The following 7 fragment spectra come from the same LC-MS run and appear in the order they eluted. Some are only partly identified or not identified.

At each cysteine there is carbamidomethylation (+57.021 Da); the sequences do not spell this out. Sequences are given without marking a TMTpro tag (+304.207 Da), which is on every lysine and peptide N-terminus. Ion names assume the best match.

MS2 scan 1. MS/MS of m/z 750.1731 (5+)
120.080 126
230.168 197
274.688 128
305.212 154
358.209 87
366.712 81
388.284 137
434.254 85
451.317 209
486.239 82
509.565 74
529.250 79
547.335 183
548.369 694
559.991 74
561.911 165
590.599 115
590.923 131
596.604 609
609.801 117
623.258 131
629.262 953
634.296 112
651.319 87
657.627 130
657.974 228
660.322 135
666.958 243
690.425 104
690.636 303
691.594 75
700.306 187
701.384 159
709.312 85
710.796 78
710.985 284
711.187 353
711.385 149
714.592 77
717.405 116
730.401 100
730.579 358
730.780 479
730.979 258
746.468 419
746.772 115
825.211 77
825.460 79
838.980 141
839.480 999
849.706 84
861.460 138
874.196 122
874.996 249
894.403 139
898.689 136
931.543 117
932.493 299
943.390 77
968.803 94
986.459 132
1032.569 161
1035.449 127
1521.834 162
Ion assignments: y2^2 = 274.688, tag ion = 305.212, b4-H3PO4^2 = 358.209, y1 = 451.317, y2 = 548.369, y10^3 = 559.991, b12^3 = 561.911, b13^3 = 590.923, b9-H3PO4^2 = 609.801, b14^3 = 629.262, b10-H3PO4^2 = 660.322, b15^3 = 666.958, b16^3 = 690.636, b10-H2O^2 = 700.306, b10^2 = 709.312, p-H3PO4^5 = 730.579, p-H3PO4^5 M+1 = 730.780, p-H3PO4^5 M+2 = 730.979, y4 = 746.468, p-NH3^5 = 746.772, y10^2 = 839.480, internal PSDKE = 861.460, y11^2 = 874.996, b14-H3PO4^2 = 894.403, y12^2 = 931.543, internal PSDKEA = 932.493, b14^2 = 943.390, b16-H3PO4^2 = 986.459, y14^2 = 1032.569, b16^2 = 1035.449
Peptide call: QRGS[Phospho]ETGSETHESDLAPSDKEAPTPK
How sure: 0.80
Alternative assignments: something unlisted (0.20)

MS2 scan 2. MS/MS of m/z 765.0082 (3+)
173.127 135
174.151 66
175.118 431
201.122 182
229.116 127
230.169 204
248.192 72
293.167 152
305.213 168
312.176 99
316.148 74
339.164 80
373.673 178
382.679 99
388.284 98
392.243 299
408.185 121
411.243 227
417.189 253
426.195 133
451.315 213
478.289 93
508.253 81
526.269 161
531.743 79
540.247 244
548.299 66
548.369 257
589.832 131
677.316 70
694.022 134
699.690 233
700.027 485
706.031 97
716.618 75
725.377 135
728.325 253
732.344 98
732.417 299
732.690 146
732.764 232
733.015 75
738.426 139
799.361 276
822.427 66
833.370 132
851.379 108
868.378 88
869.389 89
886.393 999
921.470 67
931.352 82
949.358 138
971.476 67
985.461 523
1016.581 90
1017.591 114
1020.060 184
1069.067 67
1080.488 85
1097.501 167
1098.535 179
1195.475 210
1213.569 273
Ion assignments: internal SI-CO = 173.127, y1 = 175.118, internal SI = 201.122, internal ID = 229.116, tag ion = 305.213, y2 = 312.176, internal SID = 316.148, b1 = 392.243, y3 = 411.243, y4-H2O = 508.253, y4 = 526.269, b3-H3PO4 = 548.299, y6 = 728.325, p-H3PO4^3 = 732.344, y7 = 799.361, y8-H2O = 868.378, b6-H3PO4 = 869.389, y8 = 886.393, b6-H2O = 949.358, y9 = 985.461, b8-H3PO4 = 1097.501, y10 = 1098.535, b8 = 1195.475, y11 = 1213.569
Peptide call: SS[Phospho]SM[Oxidation]SSIDLVSASDDVHR
How sure: 0.40
Alternative assignments: SSS[Phospho]M[Oxidation]SSIDLVSASDDVHR (0.40); SSSM[Oxidation]S[Phospho]SIDLVSASDDVHR (0.10)
Taxon: Homo sapiens

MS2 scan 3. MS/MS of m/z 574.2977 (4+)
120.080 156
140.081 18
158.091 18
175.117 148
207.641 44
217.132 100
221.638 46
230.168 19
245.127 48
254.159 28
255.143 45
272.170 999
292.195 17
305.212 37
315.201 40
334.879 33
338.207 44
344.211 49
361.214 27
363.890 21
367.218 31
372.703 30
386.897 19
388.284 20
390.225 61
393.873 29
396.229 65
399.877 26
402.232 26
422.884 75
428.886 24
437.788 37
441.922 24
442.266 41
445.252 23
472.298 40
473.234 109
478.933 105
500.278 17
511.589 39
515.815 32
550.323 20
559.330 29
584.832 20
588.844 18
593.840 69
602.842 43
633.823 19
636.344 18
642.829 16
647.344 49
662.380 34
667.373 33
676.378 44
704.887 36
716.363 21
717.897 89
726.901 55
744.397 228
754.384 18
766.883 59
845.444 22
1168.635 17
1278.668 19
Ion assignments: immonium F = 120.080, y1-NH3 = 158.091, y1 = 175.117, internal PF-CO = 217.132, b1^2 = 221.638, internal PF = 245.127, y2-H2O = 254.159, y2-NH3 = 255.143, y2 = 272.170, b2^3 = 292.195, tag ion = 305.212, y6^2 = 372.703, b2^2 = 437.788, b1 = 442.266, b3-H3PO4^2 = 472.298, internal PFID = 473.234, y4 = 500.278, b4-H3PO4^2 = 515.815, b5-H3PO4^2 = 559.330, b6-H3PO4^2 = 602.842, b6-H2O^2 = 642.829, y5 = 647.344, b7-H3PO4^2 = 676.378, b7-H2O^2 = 716.363, b8-H3PO4^2 = 726.901, y6 = 744.397, b8-H2O^2 = 766.883, y7 = 845.444
Peptide call: HKS[Phospho]SSSFTPFIDPR
How sure: 0.90
Alternative assignments: HKSS[Phospho]SSFTPFIDPR (0.05)
PTMs: phosphorylation on S3
Theoretical neutral mass: 2293.1753 Da
Order not fixed by the main ion series: S3-F7, I11-D12

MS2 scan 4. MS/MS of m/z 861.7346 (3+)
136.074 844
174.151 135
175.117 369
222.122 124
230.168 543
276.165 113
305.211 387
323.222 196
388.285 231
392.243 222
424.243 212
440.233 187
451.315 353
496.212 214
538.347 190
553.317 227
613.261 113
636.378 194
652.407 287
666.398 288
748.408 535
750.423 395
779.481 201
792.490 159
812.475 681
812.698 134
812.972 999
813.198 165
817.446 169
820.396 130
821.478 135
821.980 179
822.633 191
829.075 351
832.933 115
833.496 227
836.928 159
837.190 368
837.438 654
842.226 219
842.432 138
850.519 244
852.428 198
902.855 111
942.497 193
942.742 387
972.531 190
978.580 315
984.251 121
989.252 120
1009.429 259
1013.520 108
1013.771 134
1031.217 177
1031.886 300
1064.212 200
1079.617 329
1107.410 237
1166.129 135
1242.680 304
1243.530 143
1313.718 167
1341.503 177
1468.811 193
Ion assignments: immonium Y = 136.074, y1 = 175.117, tag ion = 305.211, b1 = 392.243, y3 = 440.233, y4 = 553.317, y5 = 666.398, y6 = 779.481, p-H3PO4^3 = 829.075, y7-NH3 = 833.496, y7 = 850.519, y8 = 978.580, b8-H3PO4 = 1009.429, y9 = 1079.617, b8 = 1107.410, y10 = 1242.680, b10-H3PO4 = 1243.530, y11 = 1313.718, b10 = 1341.503
Peptide call: SS[Phospho]SSGSDDYAYTQALLLHQR
How sure: 0.55
Alternative assignments: SSS[Phospho]SGSDDYAYTQALLLHQR (0.45)

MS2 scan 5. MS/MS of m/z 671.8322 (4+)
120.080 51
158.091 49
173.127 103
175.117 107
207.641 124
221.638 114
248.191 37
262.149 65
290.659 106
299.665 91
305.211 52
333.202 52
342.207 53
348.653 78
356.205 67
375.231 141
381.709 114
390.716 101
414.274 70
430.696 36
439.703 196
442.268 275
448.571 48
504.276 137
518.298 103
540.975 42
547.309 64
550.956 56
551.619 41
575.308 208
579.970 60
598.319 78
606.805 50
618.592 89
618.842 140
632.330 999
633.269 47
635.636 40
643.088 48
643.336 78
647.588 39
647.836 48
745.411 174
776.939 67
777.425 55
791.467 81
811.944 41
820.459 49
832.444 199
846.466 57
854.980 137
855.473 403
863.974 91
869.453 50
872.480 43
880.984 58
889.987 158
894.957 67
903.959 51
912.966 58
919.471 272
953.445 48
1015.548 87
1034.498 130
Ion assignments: y1-NH3 = 158.091, y1 = 175.117, b1^2 = 221.638, y2 = 262.149, b3-H3PO4^2 = 299.665, tag ion = 305.211, b3^2 = 348.653, b4-H3PO4^2 = 356.205, y3 = 375.231, a1 = 414.274, b5-H3PO4^2 = 439.703, b1 = 442.268, y4 = 504.276, y5 = 575.308, b3-H3PO4 = 598.319, y6 = 632.330, y7 = 745.411, b11-H3PO4^2 = 777.425, y8 = 832.444, y16-NH3^2 = 846.466, y16^2 = 854.980, y9 = 919.471
Peptide call: HSS[Phospho]IS[Phospho]PVRLPLNSSLGAELSR
How sure: 0.55
Alternative assignments: HS[Phospho]SIS[Phospho]PVRLPLNSSLGAELSR (0.40)

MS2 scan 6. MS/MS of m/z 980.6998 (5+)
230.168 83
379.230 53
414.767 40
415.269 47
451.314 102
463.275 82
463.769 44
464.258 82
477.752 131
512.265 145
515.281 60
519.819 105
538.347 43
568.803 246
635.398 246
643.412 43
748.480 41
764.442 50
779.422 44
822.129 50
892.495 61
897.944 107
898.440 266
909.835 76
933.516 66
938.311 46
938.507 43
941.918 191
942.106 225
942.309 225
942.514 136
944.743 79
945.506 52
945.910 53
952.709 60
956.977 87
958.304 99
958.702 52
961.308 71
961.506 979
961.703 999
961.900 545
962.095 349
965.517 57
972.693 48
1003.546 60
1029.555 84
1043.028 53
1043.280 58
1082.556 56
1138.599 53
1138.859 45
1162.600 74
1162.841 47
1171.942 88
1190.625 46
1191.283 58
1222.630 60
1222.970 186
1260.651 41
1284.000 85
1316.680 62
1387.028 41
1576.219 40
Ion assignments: b4-H3PO4^2 = 379.230, y1 = 451.314, b5^2 = 477.752, b6-H3PO4^2 = 512.265, y6^2 = 515.281, y2 = 538.347, b7-H3PO4^2 = 568.803, y3 = 635.398, b3-H3PO4 = 643.412, y4 = 764.442, b12-H3PO4^2 = 779.422, y5 = 892.495, y13^2 = 897.944, y6 = 1029.555, y31^3 = 1222.630, y31^3 M+1 = 1222.970, y35^3 = 1387.028
Peptide call: RLS[Phospho]NVS[Phospho]LPGPGLSVPRPLQPEYVALPSEESHVHQEPSK
How sure: 0.90
PTMs: phosphorylation on S3 and phosphorylation on S6
Theoretical neutral mass: 4898.5018 Da
Taxon: Homo sapiens
Order not fixed by the main ion series: R1-S3, N4-V5, S6-L7, P8-L25, P26-V32

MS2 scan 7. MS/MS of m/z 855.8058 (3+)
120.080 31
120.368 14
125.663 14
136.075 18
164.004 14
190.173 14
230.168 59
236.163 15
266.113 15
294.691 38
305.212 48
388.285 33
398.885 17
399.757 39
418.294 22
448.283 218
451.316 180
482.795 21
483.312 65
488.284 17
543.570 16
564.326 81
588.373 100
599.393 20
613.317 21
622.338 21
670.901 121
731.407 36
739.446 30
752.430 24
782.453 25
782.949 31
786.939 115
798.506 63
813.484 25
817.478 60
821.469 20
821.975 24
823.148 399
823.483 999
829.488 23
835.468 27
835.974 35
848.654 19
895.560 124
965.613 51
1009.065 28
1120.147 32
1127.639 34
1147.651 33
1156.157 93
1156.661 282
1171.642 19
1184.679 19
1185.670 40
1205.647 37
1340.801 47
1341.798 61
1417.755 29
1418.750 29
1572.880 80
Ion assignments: immonium F = 120.080, immonium Y = 136.075, y2^2 = 294.691, tag ion = 305.212, y4^2 = 399.757, b1 = 418.294, y5^2 = 448.283, y1 = 451.316, y6-H3PO4^2 = 482.795, b3^2 = 483.312, y7-H3PO4^2 = 564.326, y2 = 588.373, y7^2 = 613.317, b6^2 = 670.901, b7^2 = 752.430, b8-H3PO4^2 = 786.939, y4 = 798.506, p-H3PO4^3 = 823.148, p-H3PO4^3 M+1 = 823.483, b9-H3PO4^2 = 835.468, b9-H3PO4^2 M+1 = 835.974, y5 = 895.560, b3 = 965.613, b12-H3PO4^2 = 1009.065, y7-H3PO4 = 1127.639, b6 = 1340.801, b6 M+1 = 1341.798, b8-H3PO4 = 1572.880
Peptide call: LKDLFDYS[Phospho]PPLHK
How sure: 0.99
PTMs: phosphorylation on S8
Theoretical neutral mass: 2564.4225 Da
Order not fixed by the main ion series: K2-D3, L4-D6, P10-L11

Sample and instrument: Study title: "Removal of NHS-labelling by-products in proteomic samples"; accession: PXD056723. Species in the dataset: Homo sapiens and Bos taurus. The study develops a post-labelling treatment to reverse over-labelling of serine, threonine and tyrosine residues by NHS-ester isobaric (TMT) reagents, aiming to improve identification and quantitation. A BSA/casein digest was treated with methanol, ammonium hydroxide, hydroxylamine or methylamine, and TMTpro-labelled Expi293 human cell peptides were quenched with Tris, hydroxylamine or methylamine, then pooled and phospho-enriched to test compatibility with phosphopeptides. Experimental condition: strain: Expi293; material: cell line tryptic peptides; treatment: pooled quench conditions; extract: phosphopeptide enriched (Zr IMAC); pooled channels: Tris, hydroxylamine, methylamine quench. Cleavage enzyme: trypsin. The peptide ions were fragmented by HCD; the mass spectrometer was Orbitrap Ascend.